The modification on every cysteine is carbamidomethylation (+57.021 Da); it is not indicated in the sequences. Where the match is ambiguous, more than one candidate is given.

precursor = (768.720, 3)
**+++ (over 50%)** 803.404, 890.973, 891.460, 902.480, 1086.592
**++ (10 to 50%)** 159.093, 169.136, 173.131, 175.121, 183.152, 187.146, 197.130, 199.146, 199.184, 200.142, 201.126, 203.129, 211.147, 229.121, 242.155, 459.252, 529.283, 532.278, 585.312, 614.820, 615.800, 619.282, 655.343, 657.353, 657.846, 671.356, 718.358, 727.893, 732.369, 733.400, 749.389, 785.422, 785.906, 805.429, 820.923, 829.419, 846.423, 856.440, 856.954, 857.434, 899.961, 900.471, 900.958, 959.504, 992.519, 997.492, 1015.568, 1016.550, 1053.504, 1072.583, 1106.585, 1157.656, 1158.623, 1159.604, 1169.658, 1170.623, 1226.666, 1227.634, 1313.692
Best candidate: NLCSQMSAVSGPLLQWLEDR (very strong, 99%)
Calculated mass: 2303.1038 Da
Share of listed intensity explained: 18%
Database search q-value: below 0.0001
Taxon: Homo sapiens
Order taken from the database: N1-V9, G11-P12, L17-D19
Annotated peaks:
imm. W 159.09
y1 175.12
a2 200.14
y4 532.28
y11^2 657.35
y5 718.36
y13-H2O^2 733.40
y6 846.42
y7 959.50
y8 1072.58
y10 1226.67
y11 1313.69

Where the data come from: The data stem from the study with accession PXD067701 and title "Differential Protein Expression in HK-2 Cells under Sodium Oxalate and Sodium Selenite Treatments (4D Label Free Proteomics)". Origin (species): Homo sapiens. Sample details: strain: HK-2; material: cells. The protease used was trypsin. Fragmentation: HCD; instrument: Q Exactive.